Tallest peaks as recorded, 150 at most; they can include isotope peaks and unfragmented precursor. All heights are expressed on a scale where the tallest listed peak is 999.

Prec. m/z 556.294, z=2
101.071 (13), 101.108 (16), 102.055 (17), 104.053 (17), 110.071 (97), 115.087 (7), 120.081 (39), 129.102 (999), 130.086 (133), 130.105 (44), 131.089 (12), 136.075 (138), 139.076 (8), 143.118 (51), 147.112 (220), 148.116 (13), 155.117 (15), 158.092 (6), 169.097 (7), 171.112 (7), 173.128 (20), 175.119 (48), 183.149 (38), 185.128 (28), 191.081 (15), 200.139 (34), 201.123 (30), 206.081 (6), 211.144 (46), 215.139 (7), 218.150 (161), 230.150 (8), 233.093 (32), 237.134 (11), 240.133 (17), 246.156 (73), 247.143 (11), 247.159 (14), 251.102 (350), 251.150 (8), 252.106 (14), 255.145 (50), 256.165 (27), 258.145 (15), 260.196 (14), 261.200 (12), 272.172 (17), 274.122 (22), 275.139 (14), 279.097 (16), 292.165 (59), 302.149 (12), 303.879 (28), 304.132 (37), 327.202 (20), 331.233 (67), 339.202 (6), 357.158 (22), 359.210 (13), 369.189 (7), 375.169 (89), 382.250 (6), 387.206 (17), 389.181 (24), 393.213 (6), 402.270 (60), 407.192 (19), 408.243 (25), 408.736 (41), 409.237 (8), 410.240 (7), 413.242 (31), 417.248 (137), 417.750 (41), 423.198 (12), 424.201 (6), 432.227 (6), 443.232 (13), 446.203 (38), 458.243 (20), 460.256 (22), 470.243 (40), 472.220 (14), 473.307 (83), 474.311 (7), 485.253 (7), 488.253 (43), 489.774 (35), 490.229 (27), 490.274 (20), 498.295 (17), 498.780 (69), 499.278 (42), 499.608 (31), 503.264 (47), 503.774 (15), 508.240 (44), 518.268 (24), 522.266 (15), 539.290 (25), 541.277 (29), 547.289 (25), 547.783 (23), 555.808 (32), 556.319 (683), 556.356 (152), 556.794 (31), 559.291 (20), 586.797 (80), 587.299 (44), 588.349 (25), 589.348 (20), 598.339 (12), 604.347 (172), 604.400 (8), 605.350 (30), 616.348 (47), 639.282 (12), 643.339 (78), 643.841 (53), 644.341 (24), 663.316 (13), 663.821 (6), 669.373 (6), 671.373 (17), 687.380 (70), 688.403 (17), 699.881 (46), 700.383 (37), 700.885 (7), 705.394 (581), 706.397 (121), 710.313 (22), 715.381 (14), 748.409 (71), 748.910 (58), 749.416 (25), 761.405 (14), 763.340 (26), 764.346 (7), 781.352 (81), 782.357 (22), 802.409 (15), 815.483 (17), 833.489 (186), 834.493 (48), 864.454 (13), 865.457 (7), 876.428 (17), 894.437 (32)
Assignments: 147.112: y1, 218.150: y2, 331.233: y3, 402.270: y4, 473.307: y5, 604.347: y6, 705.394: y7, 833.489: y8, 417.248: y8++, 498.780: y9++, 279.097: b2, 407.192: b3, 508.240: b4, 639.282: b5, 710.313: b6, 781.352: b7, 894.437: b8, 129.102: y1-H2O, 130.086: y1-NH3, 200.139: y2-H2O, 201.123: y2-NH3, 687.380: y7-H2O, 815.483: y8-H2O, 408.243: y8-H2O++, 408.736: y8-NH3++, 489.774: y9-H2O++, 389.181: b3-H2O, 490.229: b4-H2O, 763.340: b7-H2O, 876.428: b8-H2O, 251.102: a2, 547.289: parent-H2O++, 547.783: parent-NH3++, 185.128: int AL, 230.150: int KT, 233.093: int TM, 256.165: int AAL, 274.122: int MAA, 292.165: int YK, 304.132: int TMA, 327.202: int AALA, 375.169: int TMAA, 387.206: int MAAL, 393.213: int YKT, 432.227: int KTMA, 101.108: immonium K, 104.053: immonium M, 136.075: immonium Y, 130.105: y1-H2O isotope, 131.089: y1-NH3 isotope, 148.116: y1 isotope, 252.106: a2 isotope, 409.237: y8-NH3++ isotope, 417.750: y8++ isotope, 474.311: y5 isotope, 490.274: y9-H2O++ isotope, 499.278: y9++ isotope, 605.350: y6 isotope, 706.397: y7 isotope, 764.346: b7-H2O isotope, 782.357: b7 isotope, 834.493: y8 isotope
Sequence: DYKTMAALAK - high
Calculated monoisotopic mass: 1110.5743 Da; Share of listed intensity explained: 62%; Bonds covered: 9 of 9; Organism: Homo sapiens; Measured neutral mass: 1110.573 Da; Stretches of unproven order: none

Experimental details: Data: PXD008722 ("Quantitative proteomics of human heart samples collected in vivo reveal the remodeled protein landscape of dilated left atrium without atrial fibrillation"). Sample from Homo sapiens. Recorded for this sample: material: right atrium biopsy; clinical group: mitral valve regurgitation; fraction: 2. Peptides were produced with trypsin as the protease. Instrument: Q Exactive, HCD.